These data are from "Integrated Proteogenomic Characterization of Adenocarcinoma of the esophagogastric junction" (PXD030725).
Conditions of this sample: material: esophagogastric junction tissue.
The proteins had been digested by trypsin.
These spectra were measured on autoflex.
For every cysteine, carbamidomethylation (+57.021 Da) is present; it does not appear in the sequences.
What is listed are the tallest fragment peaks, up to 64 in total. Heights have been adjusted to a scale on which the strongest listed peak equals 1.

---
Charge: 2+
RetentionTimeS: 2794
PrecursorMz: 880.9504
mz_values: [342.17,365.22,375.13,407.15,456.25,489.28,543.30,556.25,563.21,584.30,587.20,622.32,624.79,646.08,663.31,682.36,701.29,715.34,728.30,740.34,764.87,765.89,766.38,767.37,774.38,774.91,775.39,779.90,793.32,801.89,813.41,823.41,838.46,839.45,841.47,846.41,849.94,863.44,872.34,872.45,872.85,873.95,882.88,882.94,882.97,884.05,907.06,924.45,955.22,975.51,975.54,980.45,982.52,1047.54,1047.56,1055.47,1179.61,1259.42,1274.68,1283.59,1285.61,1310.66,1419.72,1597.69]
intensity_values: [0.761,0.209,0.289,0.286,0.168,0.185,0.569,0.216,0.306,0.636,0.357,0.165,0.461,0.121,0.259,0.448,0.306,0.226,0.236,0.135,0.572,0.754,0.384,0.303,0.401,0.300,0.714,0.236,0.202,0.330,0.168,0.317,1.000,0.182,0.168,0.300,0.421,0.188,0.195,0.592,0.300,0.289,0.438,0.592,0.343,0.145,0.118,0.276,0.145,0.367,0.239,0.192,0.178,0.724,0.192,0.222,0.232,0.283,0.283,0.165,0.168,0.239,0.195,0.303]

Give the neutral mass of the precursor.
1759.886 Da. Working: subtract the proton mass 1.00728 from the m/z, then multiply by 2.

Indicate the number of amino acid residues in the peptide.
The peptide has 16 residues.

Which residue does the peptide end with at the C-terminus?
Residue: lysine (K).

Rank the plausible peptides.
NVQIEMAHGTTTLAFK
Assignment confidence: very strong

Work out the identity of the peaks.
342.17 b3; 365.22 y3; 584.30 b5; 715.34 b6; 774.38 y14^2; 838.46 y8; 975.51 y9; 980.45 b9; 1283.59 b12; 1419.72 y13

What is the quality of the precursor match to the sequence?
Since the calculated m/z is 880.9536, the error works out to -3.7 ppm.

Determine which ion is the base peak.
m/z 838.46 corresponds to y8, i.e. the last 8 residues (GTTTLAFK), charge 1+.

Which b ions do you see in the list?
b3, b5, b6, b9 and b12.